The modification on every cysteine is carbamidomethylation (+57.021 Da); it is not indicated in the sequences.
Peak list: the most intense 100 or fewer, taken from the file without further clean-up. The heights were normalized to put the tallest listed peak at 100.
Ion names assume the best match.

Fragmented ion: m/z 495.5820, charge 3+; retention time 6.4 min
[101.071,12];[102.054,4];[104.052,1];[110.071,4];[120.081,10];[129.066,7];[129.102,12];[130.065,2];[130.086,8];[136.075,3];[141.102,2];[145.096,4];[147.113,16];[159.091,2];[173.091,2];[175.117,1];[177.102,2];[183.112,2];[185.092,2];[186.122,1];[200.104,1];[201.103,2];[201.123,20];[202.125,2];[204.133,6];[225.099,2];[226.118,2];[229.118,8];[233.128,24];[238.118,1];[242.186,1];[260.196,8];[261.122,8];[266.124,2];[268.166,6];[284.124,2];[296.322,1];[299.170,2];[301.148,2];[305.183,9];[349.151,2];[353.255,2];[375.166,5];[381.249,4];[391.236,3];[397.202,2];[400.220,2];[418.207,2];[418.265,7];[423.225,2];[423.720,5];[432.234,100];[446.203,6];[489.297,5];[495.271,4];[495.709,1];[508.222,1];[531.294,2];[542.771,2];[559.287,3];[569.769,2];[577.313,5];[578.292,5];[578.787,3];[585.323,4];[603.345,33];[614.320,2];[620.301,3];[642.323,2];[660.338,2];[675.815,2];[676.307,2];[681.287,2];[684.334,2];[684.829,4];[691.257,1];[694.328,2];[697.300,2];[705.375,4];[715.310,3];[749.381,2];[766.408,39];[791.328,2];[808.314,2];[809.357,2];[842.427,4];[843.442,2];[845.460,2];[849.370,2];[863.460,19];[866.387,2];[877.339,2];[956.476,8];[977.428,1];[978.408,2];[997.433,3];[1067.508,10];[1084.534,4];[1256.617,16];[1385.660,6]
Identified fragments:
imm. Q	101.071
imm. E	102.054
imm. M	104.052
imm. H	110.071
y1-H2O	129.102
y1-NH3	130.086
y1	147.113
imm. W	159.091
a2	201.123
a2+i	202.125
b2	229.118
y2-H2O	242.186
y2	260.196
TAQ internal	301.148
y3	391.236
b8-NH3²⁺	446.203
QNHQ internal	508.222
y8²⁺	542.771
y4	577.313
y9²⁺	578.292
y10-NH3²⁺	620.301
y11-H2O²⁺	684.334
y5	705.375
y6	842.427
y7	956.476
y8-NH3	1067.508
y8	1084.534
y10	1256.617
y11	1385.660
Interpretation: VETAQNHQWMLK
Estimated probability: 0.99
Lower-ranked matches: -
Chemical formula: C65H101N19O19S
Explained intensity: 31%
Backbone bonds with an ion: 11 of 11
Order taken from the database: none

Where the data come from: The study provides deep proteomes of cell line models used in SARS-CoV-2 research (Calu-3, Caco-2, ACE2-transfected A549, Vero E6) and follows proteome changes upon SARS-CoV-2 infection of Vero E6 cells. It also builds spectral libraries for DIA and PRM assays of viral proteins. Recorded for this sample: material: cells. The digestion used trypsin. Measurements were performed with Orbitrap Fusion Lumos as the instrument.